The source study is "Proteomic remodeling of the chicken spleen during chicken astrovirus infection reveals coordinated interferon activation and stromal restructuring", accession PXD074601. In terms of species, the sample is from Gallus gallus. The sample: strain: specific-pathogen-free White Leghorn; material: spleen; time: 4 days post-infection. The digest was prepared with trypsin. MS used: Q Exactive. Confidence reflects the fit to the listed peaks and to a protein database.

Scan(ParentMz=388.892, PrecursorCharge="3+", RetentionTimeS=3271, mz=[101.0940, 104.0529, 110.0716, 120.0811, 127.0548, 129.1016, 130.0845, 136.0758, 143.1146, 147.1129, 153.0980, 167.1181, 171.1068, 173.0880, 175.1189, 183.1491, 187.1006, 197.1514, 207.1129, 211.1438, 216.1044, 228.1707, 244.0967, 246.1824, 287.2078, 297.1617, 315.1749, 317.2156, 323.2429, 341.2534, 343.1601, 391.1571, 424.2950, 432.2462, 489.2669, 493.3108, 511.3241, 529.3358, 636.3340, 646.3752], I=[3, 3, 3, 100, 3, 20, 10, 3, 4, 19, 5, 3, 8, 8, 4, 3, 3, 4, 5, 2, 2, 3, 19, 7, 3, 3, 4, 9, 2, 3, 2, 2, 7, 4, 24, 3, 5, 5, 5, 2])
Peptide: KVLTSFGDAVK
Confidence in the match: very strong
PTMs: none
Precursor neutral mass: 1163.654 Da
Matched peaks: 120.08: immonium F | 129.10: y1-H2O+ | 130.08: y1-NH3+ | 147.11: y1+ | 211.14: b2-NH3+ | 228.17: b2+ | 246.18: y2+ | 317.22: y3+ | 323.24: b3-H2O+ | 341.25: b3+ | 343.16: int GDAV | 424.30: b4-H2O+ | 432.25: y4+ | 489.27: y5+ | 511.32: b5-H2O+ | 529.34: b5+ | 636.33: y6+